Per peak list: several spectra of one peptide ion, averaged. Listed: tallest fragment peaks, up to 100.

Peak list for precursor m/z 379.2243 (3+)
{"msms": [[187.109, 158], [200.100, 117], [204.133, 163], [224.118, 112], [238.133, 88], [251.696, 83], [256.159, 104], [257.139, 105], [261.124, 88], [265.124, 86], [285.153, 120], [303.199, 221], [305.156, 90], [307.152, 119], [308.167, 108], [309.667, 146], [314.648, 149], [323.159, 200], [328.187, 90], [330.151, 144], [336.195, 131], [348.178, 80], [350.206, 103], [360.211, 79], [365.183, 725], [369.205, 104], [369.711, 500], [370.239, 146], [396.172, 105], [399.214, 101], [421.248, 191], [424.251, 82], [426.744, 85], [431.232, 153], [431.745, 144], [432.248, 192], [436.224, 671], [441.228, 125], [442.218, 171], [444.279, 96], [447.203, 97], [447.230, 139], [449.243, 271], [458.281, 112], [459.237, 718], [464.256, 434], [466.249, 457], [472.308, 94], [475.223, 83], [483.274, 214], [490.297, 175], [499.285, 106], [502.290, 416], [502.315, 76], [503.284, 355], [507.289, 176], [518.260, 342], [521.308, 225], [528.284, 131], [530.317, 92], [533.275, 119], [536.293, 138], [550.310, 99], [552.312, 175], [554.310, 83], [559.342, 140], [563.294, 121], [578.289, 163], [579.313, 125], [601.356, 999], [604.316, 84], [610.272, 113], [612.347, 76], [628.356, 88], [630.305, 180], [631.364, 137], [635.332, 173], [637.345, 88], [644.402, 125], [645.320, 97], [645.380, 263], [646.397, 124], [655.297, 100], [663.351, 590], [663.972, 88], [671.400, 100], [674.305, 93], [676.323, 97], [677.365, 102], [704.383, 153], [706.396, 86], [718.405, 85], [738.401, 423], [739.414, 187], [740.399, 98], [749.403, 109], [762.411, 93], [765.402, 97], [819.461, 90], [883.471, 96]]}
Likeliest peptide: GINLHVAQVGK
P(correct): 0.99
Other candidates: none found
Calculated mass: 1134.6509 Da; Matched intensity: 34%; Backbone bonds with an ion: 8 of 10; Order not shown by the fragments: A7-Q8, G10-K11
Annotation: [(187.109, "y2-NH3+"), (204.133, "y2+"), (285.153, "b3+"), (303.199, "y3+"), (308.167, "internal HVA"), (360.211, "y10+++"), (365.183, "internal NLH"), (369.711, "y7++"), (421.248, "internal LHVA"), (436.224, "internal HVAQ"), (464.256, "internal NLHV"), (483.274, "y9++"), (502.290, "y5+"), (518.260, "b5-NH3+"), (601.356, "y6+"), (738.401, "y7+"), (739.414, "y7+ isotope")]

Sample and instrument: The analysed material came from Zea mays. Ions fragmented via CID.